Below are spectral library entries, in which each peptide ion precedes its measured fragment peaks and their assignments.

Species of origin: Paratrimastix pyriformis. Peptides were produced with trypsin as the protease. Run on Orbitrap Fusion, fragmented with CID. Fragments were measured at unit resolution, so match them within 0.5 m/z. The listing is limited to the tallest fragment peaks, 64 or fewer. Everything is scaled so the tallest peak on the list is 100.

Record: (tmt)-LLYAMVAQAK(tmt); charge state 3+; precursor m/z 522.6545
```text
200.2 = 4
279.3 = 4
288.3 = 9 "y3(2+)"
293.2 = 6
299.1 = 3
315.1 = 5
321.1 = 6
322.2 = 3
323.7 = 11 "y4(2+)"
364.9 = 4
373.2 = 3 "y5(2+)"
375.2 = 3
376.3 = 66 "y1"
377.1 = 8 "y1 iso1"
392.1 = 4
393.0 = 5
411.4 = 5 "b5(2+)"
433.3 = 5
446.6 = 3
447.3 = 42 "y2"
448.2 = 6 "y2 iso1"
451.6 = 3
456.2 = 3
459.4 = 3
460.1 = 3
460.8 = 53 "b6(2+)"
461.4 = 10
469.2 = 3
473.3 = 3
477.8 = 2
482.7 = 2
486.5 = 3
490.2 = 3
496.2 = 70 "b7(2+)"
496.9 = 14
504.6 = 6
507.8 = 3
511.4 = 3
514.0 = 18
551.8 = 3
558.4 = 3 "y3-NH3"
560.3 = 12 "b8(2+)"
570.9 = 4
574.3 = 3
575.3 = 29 "y3"
576.3 = 6 "y3 iso1"
578.5 = 3
587.1 = 9 "b9-H2O(2+)"
587.8 = 9
588.5 = 3
595.1 = 4
595.9 = 100 "b9(2+)"
622.8 = 16
623.6 = 9
629.4 = 4 "y4-NH3"
646.4 = 14 "y4"
647.4 = 3 "y4 iso1"
659.1 = 3
690.5 = 8 "b4"
821.5 = 22 "b5"
822.5 = 6 "b5 iso1"
920.4 = 14
921.5 = 4
992.2 = 5
```
Conf.: high, 99%

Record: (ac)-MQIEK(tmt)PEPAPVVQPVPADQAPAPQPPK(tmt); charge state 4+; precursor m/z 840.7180
```text
285.8 = 14 "y3(2+)"
376.3 = 10 "y1"
395.2 = 5
398.4 = 54 "y5(2+)"
424.3 = 9
451.6 = 9 "b5(2+)"
473.4 = 9 "y2"
482.6 = 57 "y7(2+)"
518.1 = 7 "y8(2+)"
551.8 = 5
570.4 = 50 "y3"
571.4 = 14 "y3 iso1"
592.2 = 6
620.2 = 7
635.8 = 5
648.8 = 6
651.2 = 6
655.1 = 5
679.3 = 6
690.3 = 7
723.6 = 58 "y12(2+)"
744.9 = 5
746.9 = 6
795.8 = 46 "b12(2+)"
797.1 = 5
818.2 = 11
819.4 = 7
820.2 = 5
821.8 = 100 "y14(2+)"
823.8 = 6
860.5 = 10 "b13(2+)"
876.5 = 6 "y15-H2O(2+)"
885.2 = 7
885.9 = 17 "y15(2+)"
901.5 = 40 "b5"
902.5 = 15 "b5 iso1"
903.3 = 7
930.8 = 8
935.2 = 8 "y16(2+)"
936.5 = 8
958.3 = 10 "b15(2+)"
963.6 = 19 "y7"
964.4 = 11 "y7 iso1"
975.4 = 8
1033.4 = 15 "y18(2+) or b17-H2O(2+)"
1034.3 = 7
1072.5 = 8
1117.2 = 8 "y20(2+)"
1127.7 = 20 "b7"
1128.6 = 15 "b7 iso1"
1199.6 = 39 "b20(2+)"
1200.5 = 8
1201.3 = 6
1230.5 = 8 "y22(2+)"
1270.8 = 5
1284.0 = 34
1295.7 = 25 "b9"
1296.8 = 17 "b9 iso1"
1297.7 = 8
1591.0 = 5 "b12"
1592.0 = 7 "b12 iso1"
1719.0 = 8 "b13"
1720.1 = 6 "b13 iso1"
1916.3 = 5
```
Conf.: high, 99%

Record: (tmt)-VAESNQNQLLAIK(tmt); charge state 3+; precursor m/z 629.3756
```text
230.3 = 5
288.2 = 3
342.8 = 3
376.3 = 81 "y1"
377.4 = 13 "y1 iso1"
400.5 = 4
457.7 = 3
471.2 = 3
484.0 = 3
489.4 = 55 "y2"
490.5 = 14 "y2 iso1"
515.1 = 3
529.2 = 5 "b3"
533.5 = 4
542.2 = 5
542.9 = 3
550.7 = 17 "b8(2+)"
551.4 = 14
560.3 = 49 "y3"
561.4 = 11 "y3 iso1"
579.4 = 3
585.0 = 5
586.1 = 6
589.4 = 4
590.4 = 4
593.4 = 4
597.8 = 7
598.8 = 17
607.6 = 99 "b9(2+)"
608.9 = 6
611.4 = 4
615.5 = 3
617.6 = 6
618.7 = 4
620.4 = 5
621.3 = 4
655.1 = 5
655.7 = 4
664.2 = 90 "b10(2+)"
673.4 = 28 "y4"
674.5 = 10 "y4 iso1"
685.4 = 3
690.6 = 6
691.3 = 5
698.5 = 3
699.3 = 68 "b11(2+)"
699.9 = 75
700.8 = 6
707.0 = 3
726.2 = 4
747.7 = 3
754.6 = 3
756.2 = 100 "b12(2+)"
786.6 = 7 "y5"
787.6 = 3 "y5 iso1"
795.7 = 3
796.6 = 17
797.4 = 10
800.1 = 5
839.4 = 3
858.3 = 3 "b6"
915.5 = 4
1100.7 = 4 "b8"
1101.6 = 3
```
Conf.: high, 99%

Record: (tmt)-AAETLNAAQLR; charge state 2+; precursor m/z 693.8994
```text
230.3 = 25
271.3 = 6
273.3 = 12 "a1"
301.2 = 26 "b1"
344.2 = 13 "a2"
349.3 = 7
358.3 = 6
372.3 = 13 "b2"
376.2 = 6
382.0 = 6
415.2 = 10
450.8 = 38
473.2 = 7 "a3"
487.2 = 7 "y4"
501.2 = 37 "b3"
506.1 = 7
553.3 = 6
558.3 = 13 "y5"
567.1 = 4
574.3 = 8 "a4"
584.1 = 7
602.3 = 30 "b4"
606.1 = 4
606.8 = 6
629.4 = 7
640.0 = 10
644.9 = 6
655.4 = 6 "y6-NH3"
656.5 = 6
658.7 = 5
660.9 = 6
661.7 = 32
662.8 = 11
667.8 = 5
669.3 = 4
671.9 = 36
672.8 = 21
673.9 = 5
676.1 = 10
677.3 = 6
678.8 = 10
682.2 = 8
684.7 = 47 "p-H2O(2+)"
685.4 = 48
687.5 = 6
715.3 = 15 "b5"
785.3 = 18 "y7"
798.8 = 5
812.9 = 6
829.5 = 27 "b6"
886.6 = 52 "y8"
900.5 = 25 "b7"
971.4 = 20
1015.5 = 31 "y9"
1065.5 = 7
1086.6 = 53 "y10"
1099.6 = 27 "b9"
1157.7 = 29
1211.7 = 5
1212.7 = 25 "b10"
1228.7 = 20
1229.8 = 100
1231.1 = 8
1231.8 = 5
```
Conf.: high, 99%